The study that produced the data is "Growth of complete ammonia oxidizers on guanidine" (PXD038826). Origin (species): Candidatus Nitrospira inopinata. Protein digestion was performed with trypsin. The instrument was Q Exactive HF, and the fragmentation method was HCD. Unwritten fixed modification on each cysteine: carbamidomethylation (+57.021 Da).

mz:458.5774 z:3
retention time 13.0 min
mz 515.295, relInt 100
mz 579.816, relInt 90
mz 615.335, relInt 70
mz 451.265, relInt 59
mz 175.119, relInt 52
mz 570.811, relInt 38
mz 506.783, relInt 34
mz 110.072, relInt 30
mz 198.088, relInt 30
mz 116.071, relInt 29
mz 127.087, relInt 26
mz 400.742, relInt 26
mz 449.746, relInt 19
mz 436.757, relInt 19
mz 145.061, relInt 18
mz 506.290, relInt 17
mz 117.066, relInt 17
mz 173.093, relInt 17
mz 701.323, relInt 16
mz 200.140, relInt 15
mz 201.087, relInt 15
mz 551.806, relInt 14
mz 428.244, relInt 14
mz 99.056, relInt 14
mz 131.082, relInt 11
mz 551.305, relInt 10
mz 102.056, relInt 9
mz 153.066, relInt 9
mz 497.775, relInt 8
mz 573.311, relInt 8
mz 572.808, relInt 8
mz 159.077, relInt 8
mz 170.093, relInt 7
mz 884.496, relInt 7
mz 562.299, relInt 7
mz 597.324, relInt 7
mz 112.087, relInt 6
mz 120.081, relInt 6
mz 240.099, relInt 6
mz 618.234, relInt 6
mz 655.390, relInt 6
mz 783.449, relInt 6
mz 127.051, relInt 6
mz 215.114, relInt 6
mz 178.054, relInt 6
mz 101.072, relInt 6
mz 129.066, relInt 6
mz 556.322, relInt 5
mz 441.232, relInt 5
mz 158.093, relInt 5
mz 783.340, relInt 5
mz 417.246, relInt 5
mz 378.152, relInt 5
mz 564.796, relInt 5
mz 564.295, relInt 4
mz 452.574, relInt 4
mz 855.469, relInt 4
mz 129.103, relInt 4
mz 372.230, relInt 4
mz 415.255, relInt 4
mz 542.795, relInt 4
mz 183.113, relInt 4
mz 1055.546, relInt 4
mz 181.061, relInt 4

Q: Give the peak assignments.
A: y1 = 175.119, y3 = 417.246, y6^2 = 372.230, y7^2 = 400.742, y8^2 = 451.265, y9^2 = 515.295, y10^2 = 579.816, y11^2 = 615.335, b2 = 145.061, y1-NH3 = 158.093, y4-NH3 = 556.322, y5-NH3 = 655.390, y7-NH3 = 783.449, y8-NH3 = 884.496, y9-H2O^2 = 506.290, y9-NH3^2 = 506.783, y10-H2O^2 = 570.811, b2-H2O = 127.051, b3-H2O = 198.088, a2 = 117.066, precursor-H2O^3 = 452.574, int GA = 129.066, int SA-CO = 131.082, int SA = 159.077, int AE-CO = 173.093, int AE = 201.087, imm. Q = 101.072, imm. E = 102.056, imm. R-NH3 = 112.087

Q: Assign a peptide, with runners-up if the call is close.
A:
* GSAEQTGAVRIER - very strong, 99%

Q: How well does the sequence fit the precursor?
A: Calc. m/z 458.5759, error +3.3 ppm.

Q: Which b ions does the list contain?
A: b2.

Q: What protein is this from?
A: Fumarate hydratase class II (fumC, A0A0S4KRS4), residues 5 to 17.